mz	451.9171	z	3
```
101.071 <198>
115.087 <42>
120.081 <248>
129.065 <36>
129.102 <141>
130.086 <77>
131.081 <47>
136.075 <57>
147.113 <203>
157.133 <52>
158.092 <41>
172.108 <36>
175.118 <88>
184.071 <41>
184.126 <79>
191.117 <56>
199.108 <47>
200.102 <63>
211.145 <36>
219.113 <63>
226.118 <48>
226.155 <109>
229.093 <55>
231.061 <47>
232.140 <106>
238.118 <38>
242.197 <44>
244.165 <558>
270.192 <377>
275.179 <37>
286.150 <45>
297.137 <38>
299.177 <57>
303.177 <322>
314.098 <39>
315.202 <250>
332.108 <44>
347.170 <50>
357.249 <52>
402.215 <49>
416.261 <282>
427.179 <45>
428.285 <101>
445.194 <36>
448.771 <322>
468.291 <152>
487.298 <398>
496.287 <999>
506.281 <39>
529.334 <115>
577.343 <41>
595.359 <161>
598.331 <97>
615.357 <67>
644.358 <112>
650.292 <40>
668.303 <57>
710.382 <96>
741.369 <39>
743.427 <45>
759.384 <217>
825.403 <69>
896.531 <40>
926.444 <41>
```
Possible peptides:
* RLPEVDDTIAPK	almost certain
Mods: none
Chemical formula: C59H100N16O20
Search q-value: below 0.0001
Fragment annotation: 147.113 (y1+), 244.165 (y2+), 315.202 (y3+), 428.285 (y4+), 529.334 (y5+), 644.358 (y6+), 759.384 (y7+), 270.192 (b2+), 184.126 (b3++), 496.287 (b4+), 595.359 (b5+), 710.382 (b6+), 825.403 (b7+), 129.102 (y1-H2O+), 130.086 (y1-NH3+), 226.155 (y2-H2O+), 741.369 (y7-H2O+), 175.118 (b3-H2O++), 577.343 (b5-H2O+), 242.197 (a2+), 468.291 (a4+), 211.145 (int LP), 231.061 (int DD), 314.098 (int DDT-H2O), 332.108 (int DDT), 445.194 (int DDTI)

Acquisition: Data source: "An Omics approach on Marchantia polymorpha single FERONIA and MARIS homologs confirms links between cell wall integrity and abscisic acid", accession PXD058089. Species of origin: Marchantia polymorpha. Digestion of the proteins employed trypsin. The mass spectrometer used was Q Exactive Plus, with HCD as the fragmentation method.